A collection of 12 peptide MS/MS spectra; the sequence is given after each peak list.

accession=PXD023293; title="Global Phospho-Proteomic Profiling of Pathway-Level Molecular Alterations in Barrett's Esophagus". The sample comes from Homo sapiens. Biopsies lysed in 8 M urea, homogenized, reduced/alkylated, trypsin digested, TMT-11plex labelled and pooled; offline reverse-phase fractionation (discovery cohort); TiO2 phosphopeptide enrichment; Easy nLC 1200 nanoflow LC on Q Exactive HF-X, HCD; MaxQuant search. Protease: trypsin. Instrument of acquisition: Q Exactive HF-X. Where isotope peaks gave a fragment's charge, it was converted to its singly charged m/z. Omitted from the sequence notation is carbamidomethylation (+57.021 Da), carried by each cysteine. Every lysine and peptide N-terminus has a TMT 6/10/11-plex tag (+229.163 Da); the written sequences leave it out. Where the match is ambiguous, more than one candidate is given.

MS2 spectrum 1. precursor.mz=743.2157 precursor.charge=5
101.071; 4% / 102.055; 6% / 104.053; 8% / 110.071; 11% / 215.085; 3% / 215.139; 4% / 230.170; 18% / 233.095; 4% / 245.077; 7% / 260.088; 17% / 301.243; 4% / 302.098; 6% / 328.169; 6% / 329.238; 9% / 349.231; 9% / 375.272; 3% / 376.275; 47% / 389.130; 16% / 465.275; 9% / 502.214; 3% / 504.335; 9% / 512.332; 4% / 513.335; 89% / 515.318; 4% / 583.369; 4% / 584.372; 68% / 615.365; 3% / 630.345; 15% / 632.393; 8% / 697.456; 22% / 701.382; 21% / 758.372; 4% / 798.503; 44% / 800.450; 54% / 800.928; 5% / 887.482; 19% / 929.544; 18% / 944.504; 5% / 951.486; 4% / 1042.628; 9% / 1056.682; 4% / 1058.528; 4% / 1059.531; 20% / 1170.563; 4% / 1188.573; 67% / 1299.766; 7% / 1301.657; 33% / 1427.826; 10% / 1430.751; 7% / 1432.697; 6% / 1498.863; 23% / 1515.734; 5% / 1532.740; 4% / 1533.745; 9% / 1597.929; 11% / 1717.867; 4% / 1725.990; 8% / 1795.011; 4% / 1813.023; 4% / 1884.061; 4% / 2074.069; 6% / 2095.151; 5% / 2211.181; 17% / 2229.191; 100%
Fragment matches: y1 +K at 376.275, y2 +Q at 504.335, y3 +Q at 632.393, y11^2 at 800.450, b5 at 1056.682, b7 +NE at 1299.766, b8 +Q at 1427.826, b9 +A at 1498.863, b10 +V at 1597.929, b11 +Q at 1725.990, b12 +S at 1813.023, b13 +A at 1884.061, y3-NH3 at 615.365, b12-H2O at 1795.011, b15-H2O at 2095.151, imm. Q at 101.071, imm. E at 102.055, intact tag at 230.170
Possible peptides: {"LLQDKNEQAVQSAQTIQQLEDQLQQK": "very likely, 90%"}

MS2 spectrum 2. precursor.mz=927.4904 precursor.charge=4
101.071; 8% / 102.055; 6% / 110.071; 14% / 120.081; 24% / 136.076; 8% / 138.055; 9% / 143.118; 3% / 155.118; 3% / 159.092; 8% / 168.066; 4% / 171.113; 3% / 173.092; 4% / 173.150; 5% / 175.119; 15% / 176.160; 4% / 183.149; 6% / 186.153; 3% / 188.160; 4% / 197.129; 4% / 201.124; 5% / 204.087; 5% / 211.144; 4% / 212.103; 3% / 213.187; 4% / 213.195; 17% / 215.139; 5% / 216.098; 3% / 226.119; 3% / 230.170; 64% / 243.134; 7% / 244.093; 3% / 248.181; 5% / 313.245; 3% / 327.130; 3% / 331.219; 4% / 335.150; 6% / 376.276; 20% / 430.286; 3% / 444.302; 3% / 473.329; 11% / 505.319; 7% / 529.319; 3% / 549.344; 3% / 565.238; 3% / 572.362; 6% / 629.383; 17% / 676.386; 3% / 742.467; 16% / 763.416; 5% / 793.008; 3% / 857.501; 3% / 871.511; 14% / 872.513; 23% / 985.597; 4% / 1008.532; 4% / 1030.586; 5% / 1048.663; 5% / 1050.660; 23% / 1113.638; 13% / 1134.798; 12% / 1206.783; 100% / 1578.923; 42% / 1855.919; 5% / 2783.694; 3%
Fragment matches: y1 +R at 175.119, y2 +C at 335.150, y4 +TE at 565.238, b1 +T at 331.219, b2 +L at 444.302, b3 +Q at 572.362, b4 +G at 629.383, b5 +L at 742.467, b6 +E at 871.511, b8 +IE at 1113.638, imm. Q at 101.071, imm. E at 102.055, intact tag at 230.170
Possible peptides: {"TLQGLEIELQSQLSMKAGLENTVAETECR": "very likely, 90%"}

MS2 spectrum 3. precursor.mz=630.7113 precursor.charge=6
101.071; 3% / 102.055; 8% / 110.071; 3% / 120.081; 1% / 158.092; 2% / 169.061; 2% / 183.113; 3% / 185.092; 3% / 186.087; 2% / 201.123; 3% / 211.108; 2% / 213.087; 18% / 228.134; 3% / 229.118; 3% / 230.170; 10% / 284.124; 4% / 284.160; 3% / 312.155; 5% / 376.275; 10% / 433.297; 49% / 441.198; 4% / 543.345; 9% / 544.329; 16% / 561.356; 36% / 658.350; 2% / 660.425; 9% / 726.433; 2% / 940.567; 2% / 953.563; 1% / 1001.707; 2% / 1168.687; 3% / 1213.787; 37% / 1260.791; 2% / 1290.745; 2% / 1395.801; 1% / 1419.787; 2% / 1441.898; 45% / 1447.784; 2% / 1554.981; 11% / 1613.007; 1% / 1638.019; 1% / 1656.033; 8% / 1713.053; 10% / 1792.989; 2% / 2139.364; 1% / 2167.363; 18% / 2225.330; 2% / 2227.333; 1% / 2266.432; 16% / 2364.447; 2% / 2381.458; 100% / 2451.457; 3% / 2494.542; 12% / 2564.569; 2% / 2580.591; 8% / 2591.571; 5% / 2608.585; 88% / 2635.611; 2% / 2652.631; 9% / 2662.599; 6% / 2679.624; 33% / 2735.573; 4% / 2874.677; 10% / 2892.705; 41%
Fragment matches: y1 +K at 376.275, y2 +G at 433.297, y3 +Q at 561.356, y4 +V at 660.425, b3 +GKK at 1001.707, b5 +PD at 1213.787, b7 +ID at 1441.898, b8 +I at 1554.981, b9 +T at 1656.033, b10 +G at 1713.053, b12 +PK at 2167.363, b13 +V at 2266.432, b14 +D at 2381.458, b15 +I at 2494.542, b16 +N at 2608.585, b17 +A at 2679.624, y3-H2O at 543.345, y3-NH3 at 544.329, b9-H2O at 1638.019, b14-NH3 at 2364.447, b16-NH3 at 2591.571, b17-NH3 at 2662.599, b19-NH3 at 2874.677, a12 at 2139.364, a16 at 2580.591, internal-NA-CO at 158.092, internal-PD-CO at 185.092, internal-NA at 186.087, internal-DI-CO at 201.123, internal-PD at 213.087, internal-IN at 228.134, internal-DI at 229.118, internal-APD at 284.124, internal-PDV at 312.155, internal-PDID at 441.198, imm. Q at 101.071, imm. E at 102.055, intact tag at 230.170
Possible peptides: {"GKKPDIDITGPKVDINAPDVEVQGK": "near certain, 99%"}

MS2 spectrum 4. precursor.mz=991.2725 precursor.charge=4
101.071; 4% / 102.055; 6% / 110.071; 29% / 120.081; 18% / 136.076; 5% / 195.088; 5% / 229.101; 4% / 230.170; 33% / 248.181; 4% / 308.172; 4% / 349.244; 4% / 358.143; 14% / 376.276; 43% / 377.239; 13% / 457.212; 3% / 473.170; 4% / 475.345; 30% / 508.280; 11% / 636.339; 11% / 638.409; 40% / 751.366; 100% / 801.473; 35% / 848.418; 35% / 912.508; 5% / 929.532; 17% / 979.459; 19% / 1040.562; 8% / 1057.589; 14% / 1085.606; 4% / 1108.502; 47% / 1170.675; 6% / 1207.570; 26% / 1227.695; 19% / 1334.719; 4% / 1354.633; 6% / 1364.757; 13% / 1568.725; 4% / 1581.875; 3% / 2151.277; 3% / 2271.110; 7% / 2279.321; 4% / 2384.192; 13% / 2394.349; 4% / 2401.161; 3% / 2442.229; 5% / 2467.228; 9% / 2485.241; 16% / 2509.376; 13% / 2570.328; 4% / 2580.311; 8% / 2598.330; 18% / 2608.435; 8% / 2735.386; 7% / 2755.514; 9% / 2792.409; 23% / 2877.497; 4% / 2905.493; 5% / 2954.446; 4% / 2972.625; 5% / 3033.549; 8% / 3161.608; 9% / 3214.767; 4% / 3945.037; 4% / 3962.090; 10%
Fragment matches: y1 +K at 376.276, y2 +V at 475.345, y3 +Y at 638.409, y4 +Y at 801.473, y5 +Q at 929.532, y6 +Q at 1057.589, y7 +L at 1170.675, y8 +G at 1227.695, y9 +H at 1364.757, y15 at 2279.321, y16 +D at 2394.349, y17 +D at 2509.376, y18 +V at 2608.435, y19 +F at 2755.514, b1 +F at 377.239, b2 +M at 508.280, b3 +Q at 636.339, b4 +D at 751.366, b5 +P at 848.418, b6 +M at 979.459, b7 +E at 1108.502, b8 +V at 1207.570, b9 +F at 1354.633, b11 +VD at 1568.725, b15 at 2271.110, b16 +L at 2384.192, b17 +T at 2485.241, b18 +L at 2598.330, b19 +H at 2735.386, b20 +G at 2792.409, b21 +L at 2905.493, b22 +Q at 3033.549, b23 +Q at 3161.608, y5-NH3 at 912.508, y6-NH3 at 1040.562, b17-H2O at 2467.228, b18-H2O at 2580.311, a1 at 349.244, a18 at 2570.328, a21 at 2877.497, precursor at 3962.090, internal-HG at 195.088, internal-PM at 229.101, internal-LHG at 308.172, internal-PME at 358.143, internal-PMEV at 457.212, internal-DPME at 473.170, imm. Q at 101.071, imm. E at 102.055, imm. H at 110.071, imm. F at 120.081, imm. Y at 136.076, intact tag at 230.170
Possible peptides: {"FMQDPMEVFVDDETKLTLHGLQQYYVK": "near certain, 99%"}

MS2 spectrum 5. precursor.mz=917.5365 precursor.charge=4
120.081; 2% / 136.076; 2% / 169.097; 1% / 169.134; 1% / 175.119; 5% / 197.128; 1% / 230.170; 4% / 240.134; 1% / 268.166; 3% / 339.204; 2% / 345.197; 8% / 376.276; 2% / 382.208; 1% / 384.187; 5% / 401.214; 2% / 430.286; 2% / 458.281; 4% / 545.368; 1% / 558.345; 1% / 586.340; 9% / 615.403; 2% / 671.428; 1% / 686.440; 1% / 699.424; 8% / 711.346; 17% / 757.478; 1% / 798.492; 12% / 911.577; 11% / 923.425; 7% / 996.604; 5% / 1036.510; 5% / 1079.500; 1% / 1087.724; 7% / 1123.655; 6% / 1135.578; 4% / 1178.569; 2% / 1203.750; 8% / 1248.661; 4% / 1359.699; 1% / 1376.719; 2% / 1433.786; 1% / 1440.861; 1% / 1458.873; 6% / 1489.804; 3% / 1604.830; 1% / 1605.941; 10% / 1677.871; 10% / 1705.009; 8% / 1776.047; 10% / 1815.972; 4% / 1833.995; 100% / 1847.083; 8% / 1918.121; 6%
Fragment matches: y1 +K at 376.276, y4 +APA at 615.403, y5 +A at 686.440, y6 +A at 757.478, y9 +PAA at 996.604, b7 at 1203.750, b10 +PSA at 1458.873, b11 +F at 1605.941, b12 +V at 1705.009, b13 +A at 1776.047, b14 +A at 1847.083, b15 +A at 1918.121, y2-NH3 at 430.286, b10-H2O at 1440.861, internal-AAP at 240.134, internal-APV at 268.166, internal-AAPV at 339.204, internal-PAAAA at 382.208, imm. F at 120.081, intact tag at 230.170
Possible peptides: {"VKAFLADPSAFVAAAPVAAATTAAPAAAAAPAK": "very likely, 90%"}

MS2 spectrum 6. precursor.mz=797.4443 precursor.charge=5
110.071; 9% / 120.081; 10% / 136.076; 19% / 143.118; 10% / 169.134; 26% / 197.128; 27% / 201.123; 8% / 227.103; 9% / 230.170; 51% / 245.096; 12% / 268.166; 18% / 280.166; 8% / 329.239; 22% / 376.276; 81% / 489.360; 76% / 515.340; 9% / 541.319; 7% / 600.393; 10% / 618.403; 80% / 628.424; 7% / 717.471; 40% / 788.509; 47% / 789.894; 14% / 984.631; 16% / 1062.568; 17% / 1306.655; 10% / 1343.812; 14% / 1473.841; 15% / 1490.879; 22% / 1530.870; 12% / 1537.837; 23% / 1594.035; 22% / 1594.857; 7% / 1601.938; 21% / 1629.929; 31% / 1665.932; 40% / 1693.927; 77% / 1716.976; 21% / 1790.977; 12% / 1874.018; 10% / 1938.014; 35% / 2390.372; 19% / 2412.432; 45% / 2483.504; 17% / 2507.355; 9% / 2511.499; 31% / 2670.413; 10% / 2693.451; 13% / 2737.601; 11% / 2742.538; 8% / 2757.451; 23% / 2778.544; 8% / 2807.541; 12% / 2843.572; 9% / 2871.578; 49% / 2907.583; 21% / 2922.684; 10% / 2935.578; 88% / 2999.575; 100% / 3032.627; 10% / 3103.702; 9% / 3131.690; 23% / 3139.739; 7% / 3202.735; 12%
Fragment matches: y1 +K at 376.276, y2 +L at 489.360, y3 +E at 618.403, y4 +V at 717.471, y5 +A at 788.509, y7 +PV at 984.631, y22 at 2871.578, b3 +SVV at 515.340, b4 +L at 628.424, b12 at 1537.837, b13 +G at 1594.857, b14 +V at 1693.927, b15 +P at 1790.977, b16 +M(ox) at 1938.014, b19 +PDK at 2507.355, b20 +Y at 2670.413, b21 +S at 2757.451, b23 +LE at 2999.575, y3-H2O at 600.393, y24-H2O at 3103.702, b12-CH4SO at 1473.841, b13-CH4SO at 1530.870, b14-CH4SO at 1629.929, b16-CH4SO at 1874.018, b21-CH4SO at 2693.451, b23-CH4SO at 2935.578, b24-CH4SO at 3032.627, b25-CH4SO at 3131.690, b26-CH4SO at 3202.735, a14 at 1665.932, internal-VP-CO at 169.134, internal-VP at 197.128, internal-SL at 201.123, internal-EP at 227.103, internal-PM(ox) at 245.096, internal-PVA at 268.166, imm. H at 110.071, imm. Y at 136.076, intact tag at 230.170
Possible peptides: {"SVVLM(ox)SHLGRPDGVPM(ox)PDKYSLEPVAVELK": "near certain, 98%"}

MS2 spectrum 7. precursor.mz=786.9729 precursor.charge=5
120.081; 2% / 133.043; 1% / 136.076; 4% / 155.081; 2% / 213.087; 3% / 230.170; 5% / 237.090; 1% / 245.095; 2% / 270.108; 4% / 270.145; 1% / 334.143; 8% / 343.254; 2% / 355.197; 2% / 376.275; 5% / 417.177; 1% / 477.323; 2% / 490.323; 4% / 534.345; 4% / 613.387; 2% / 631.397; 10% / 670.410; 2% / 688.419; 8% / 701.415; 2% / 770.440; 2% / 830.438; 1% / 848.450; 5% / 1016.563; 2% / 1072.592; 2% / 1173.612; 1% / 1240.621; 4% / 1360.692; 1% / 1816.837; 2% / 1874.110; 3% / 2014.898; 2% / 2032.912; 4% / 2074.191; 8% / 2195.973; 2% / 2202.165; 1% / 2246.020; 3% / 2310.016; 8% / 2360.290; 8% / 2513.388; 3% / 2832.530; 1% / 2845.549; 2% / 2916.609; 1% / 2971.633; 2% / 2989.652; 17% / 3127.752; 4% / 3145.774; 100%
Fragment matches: y1 +K at 376.275, y2 +T at 477.323, y3 +G at 534.345, y4 +P at 631.397, y5 +G at 688.419, y6 +C at 848.450, y9 +PDI at 1173.612, b1 +L at 343.254, b2 +F at 490.323, b4 +PN at 701.415, b7 +SLD at 1016.563, b10 +QTD at 1360.692, b14 at 1816.837, b16 +SE at 2032.912, b17 +Y at 2195.973, b18 +N at 2310.016, y4-H2O at 613.387, y5-H2O at 670.410, y6-H2O at 830.438, b5-H2O at 770.440, b16-H2O at 2014.898, b18-CH4SO at 2246.020, internal-GPD at 270.108, internal-FGPD at 417.177, imm. F at 120.081, imm. C(cam) at 133.043, imm. Y at 136.076, intact tag at 230.170
Possible peptides: {"LFPNSLDQTDM(ox)HGDSEYNIMFGPDICGPGTK": "near certain, 98%"}

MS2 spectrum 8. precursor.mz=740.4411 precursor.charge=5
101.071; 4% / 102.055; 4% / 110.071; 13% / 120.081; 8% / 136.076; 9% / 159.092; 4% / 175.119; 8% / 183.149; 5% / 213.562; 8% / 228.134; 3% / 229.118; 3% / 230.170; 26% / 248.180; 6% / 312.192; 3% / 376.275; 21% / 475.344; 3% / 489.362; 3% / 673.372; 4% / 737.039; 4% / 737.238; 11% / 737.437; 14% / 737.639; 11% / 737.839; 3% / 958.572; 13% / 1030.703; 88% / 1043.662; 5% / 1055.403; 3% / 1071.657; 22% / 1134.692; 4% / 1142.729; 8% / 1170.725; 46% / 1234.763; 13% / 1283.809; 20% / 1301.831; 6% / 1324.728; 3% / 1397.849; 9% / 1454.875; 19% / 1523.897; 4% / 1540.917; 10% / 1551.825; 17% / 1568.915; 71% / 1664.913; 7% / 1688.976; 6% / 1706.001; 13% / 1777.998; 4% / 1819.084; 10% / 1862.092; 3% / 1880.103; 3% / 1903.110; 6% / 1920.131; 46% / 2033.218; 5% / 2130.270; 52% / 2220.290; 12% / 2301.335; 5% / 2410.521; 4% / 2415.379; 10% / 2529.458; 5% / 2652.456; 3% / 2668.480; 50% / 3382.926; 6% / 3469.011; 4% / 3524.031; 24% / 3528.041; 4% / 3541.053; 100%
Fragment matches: y1 +K at 376.275, y2 +I at 489.362, y5 +PSK at 1030.703, y7 +RD at 1301.831, y10 +FQE at 1706.001, y11 +I at 1819.084, y12 +T at 1920.131, y13 +I at 2033.218, y14 +P at 2130.270, y16 +GN at 2301.335, y17 +N at 2415.379, b5 at 958.572, b6 +L at 1071.657, b7 +V at 1170.725, b8 +I at 1283.809, b9 +N at 1397.849, b10 +G at 1454.875, b11 +N at 1568.915, b14 +PIT at 1880.103, b20 at 2668.480, y9-H2O at 1540.917, y10-NH3 at 1688.976, y12-NH3 at 1903.110, b14-H2O at 1862.092, a6 at 1043.662, a7 at 1142.729, precursor-NH3^5 at 737.039, internal-IN at 228.134, internal-PIT at 312.192, imm. Q at 101.071, imm. E at 102.055, imm. F at 120.081, intact tag at 230.170, precursor-NH3^5 M+1 at 737.238, precursor-NH3^5 M+2 at 737.437, precursor-NH3^5 M+3 at 737.639
Possible peptides: {"AENGKLVINGNPITIFQERDPSKIK": "near certain, 99%"}

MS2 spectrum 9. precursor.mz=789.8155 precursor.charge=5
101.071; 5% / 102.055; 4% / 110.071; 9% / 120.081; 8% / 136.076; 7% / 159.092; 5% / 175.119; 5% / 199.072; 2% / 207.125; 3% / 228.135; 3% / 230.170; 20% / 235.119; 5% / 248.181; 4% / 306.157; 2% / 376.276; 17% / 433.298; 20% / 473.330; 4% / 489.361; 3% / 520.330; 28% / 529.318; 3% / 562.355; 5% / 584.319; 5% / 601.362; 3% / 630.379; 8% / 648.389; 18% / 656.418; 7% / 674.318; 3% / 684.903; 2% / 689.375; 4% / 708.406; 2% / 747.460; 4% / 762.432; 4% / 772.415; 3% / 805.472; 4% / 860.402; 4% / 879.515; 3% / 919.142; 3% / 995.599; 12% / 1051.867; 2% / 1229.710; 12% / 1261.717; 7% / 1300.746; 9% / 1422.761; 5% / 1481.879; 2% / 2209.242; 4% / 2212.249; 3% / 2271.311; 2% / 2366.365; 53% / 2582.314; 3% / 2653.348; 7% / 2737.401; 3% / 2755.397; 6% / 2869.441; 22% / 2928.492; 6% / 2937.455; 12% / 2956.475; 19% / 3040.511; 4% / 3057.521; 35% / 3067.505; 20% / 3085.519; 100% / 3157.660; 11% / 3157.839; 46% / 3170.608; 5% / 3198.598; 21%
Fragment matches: y1 +K at 376.276, y2 +G at 433.298, y3 +S at 520.330, y4 +Q at 648.389, y5 +V at 747.460, b4 at 674.318, b5 +W at 860.402, b19 at 2755.397, b19^3 at 919.142, b20 +N at 2869.441, b21 +S at 2956.475, b22 +E at 3085.519, b23 +L at 3198.598, y4-H2O at 630.379, b19-H2O at 2737.401, b22-H2O at 3067.505, a21 at 2928.492, a22 at 3057.521, a23 at 3170.608, internal-LN at 228.135, imm. Q at 101.071, imm. E at 102.055, imm. F at 120.081, imm. W at 159.092, intact tag at 230.170
Possible peptides: {"DAEEWFFTKTEELNREVATNSELVQSGK": "very likely, 90%"}

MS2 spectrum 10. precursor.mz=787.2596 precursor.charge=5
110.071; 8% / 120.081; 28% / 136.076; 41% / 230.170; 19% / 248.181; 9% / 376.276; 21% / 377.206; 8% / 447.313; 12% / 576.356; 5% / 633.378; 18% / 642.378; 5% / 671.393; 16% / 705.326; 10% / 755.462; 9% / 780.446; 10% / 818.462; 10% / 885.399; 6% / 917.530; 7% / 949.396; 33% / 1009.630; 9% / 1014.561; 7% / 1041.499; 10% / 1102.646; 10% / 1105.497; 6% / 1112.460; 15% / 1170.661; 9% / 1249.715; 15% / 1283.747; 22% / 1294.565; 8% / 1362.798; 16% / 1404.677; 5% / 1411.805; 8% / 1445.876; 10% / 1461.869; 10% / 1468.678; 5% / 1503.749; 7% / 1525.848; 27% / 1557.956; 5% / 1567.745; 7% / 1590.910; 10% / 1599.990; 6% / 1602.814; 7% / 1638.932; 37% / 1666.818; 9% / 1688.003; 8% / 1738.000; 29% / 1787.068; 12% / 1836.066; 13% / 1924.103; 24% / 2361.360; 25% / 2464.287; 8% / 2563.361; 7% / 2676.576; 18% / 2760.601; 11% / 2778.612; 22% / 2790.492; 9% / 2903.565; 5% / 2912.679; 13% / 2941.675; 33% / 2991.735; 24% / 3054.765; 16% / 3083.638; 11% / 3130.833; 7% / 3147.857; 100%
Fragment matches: y1 +K at 376.276, y2 +A at 447.313, y3 +E at 576.356, y4 +G at 633.378, y5 +F at 780.446, b10 at 1599.990, b18 at 2676.576, b19-NH3 at 2760.601, imm. F at 120.081, imm. Y at 136.076, intact tag at 230.170
Possible peptides: {"NILFVITKPDVYKSPASDTYIVFGEAK": "very likely, 90%"}

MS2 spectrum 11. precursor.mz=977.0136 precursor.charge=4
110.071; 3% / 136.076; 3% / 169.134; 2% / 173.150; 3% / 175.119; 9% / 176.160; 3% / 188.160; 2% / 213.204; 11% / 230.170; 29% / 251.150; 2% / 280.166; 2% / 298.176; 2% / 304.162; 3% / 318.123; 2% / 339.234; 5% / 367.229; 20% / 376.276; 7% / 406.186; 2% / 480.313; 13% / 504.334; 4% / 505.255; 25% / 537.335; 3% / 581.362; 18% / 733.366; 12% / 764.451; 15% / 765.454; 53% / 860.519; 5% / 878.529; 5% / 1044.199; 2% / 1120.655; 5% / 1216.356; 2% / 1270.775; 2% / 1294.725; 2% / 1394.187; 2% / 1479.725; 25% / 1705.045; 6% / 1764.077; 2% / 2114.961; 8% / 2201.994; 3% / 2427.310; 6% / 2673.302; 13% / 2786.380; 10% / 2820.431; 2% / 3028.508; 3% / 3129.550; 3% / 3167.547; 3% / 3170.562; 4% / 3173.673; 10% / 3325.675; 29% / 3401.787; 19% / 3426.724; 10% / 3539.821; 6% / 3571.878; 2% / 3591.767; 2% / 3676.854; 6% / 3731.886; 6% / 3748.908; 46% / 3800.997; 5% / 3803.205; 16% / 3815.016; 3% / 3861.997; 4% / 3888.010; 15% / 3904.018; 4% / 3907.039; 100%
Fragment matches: y1 +R at 175.119, y3 +AC at 406.186, y4 +V at 505.255, y6 +LD at 733.366, y10 at 1479.725, b1 +H at 367.229, b2 +L at 480.313, b3 +T at 581.362, b6 +PVT at 878.529, b8 +LE at 1120.655, b12 at 1705.045, y2-NH3 at 318.123, b6-H2O at 860.519, a1 at 339.234, internal-TPV-H2O at 280.166, internal-TPV at 298.176, imm. H at 110.071, imm. Y at 136.076, intact tag at 230.170
Possible peptides: {"HLTPVTLELGGKSPCYVDKNCDLDVACR": "very likely, 90%"}

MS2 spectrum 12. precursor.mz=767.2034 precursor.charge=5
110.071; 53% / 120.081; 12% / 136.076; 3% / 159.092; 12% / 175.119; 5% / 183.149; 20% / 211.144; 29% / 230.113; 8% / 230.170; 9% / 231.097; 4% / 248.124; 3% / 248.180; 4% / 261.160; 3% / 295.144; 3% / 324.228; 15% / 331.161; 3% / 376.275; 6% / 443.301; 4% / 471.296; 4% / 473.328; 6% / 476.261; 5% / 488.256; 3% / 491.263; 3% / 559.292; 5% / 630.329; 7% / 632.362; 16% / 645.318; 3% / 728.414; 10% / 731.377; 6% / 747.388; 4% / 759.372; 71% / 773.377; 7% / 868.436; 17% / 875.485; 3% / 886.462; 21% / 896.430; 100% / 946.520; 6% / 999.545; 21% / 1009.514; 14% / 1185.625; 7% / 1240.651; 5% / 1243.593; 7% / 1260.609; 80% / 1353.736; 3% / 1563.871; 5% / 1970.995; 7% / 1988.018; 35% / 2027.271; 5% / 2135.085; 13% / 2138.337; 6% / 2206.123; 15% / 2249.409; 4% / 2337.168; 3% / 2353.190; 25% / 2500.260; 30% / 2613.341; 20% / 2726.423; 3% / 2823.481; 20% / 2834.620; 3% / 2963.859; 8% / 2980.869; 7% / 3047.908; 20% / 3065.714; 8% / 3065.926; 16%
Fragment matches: y1 +R at 175.119, y4 +FPG at 476.261, y5 +R at 632.362, y6 +D at 747.388, y10 at 1260.609, y15 at 1988.018, y16 +F at 2135.085, y17 +A at 2206.123, y18 +F at 2353.190, y19 +F at 2500.260, y20 +L at 2613.341, y21 +L at 2726.423, y22 +P at 2823.481, b2 +EE at 488.256, b3 +A at 559.292, b4 +A at 630.329, b5 +E at 759.372, b6 +H at 896.430, b7 +I at 1009.514, y10-NH3 at 1243.593, y15-NH3 at 1970.995, a5 at 731.377, a6 at 868.436, internal-IP-CO at 183.149, internal-IP at 211.144, internal-LF at 261.160, internal-FF at 295.144, internal-IPL at 324.228, internal-PLLF at 471.296, internal-PSAKD at 728.414, imm. H at 110.071, imm. F at 120.081, imm. W at 159.092, intact tag at 230.170
Possible peptides: {"EEAAEHIPLLFFAFPSAKDPTWEDRFPGR": "near certain, 99%"}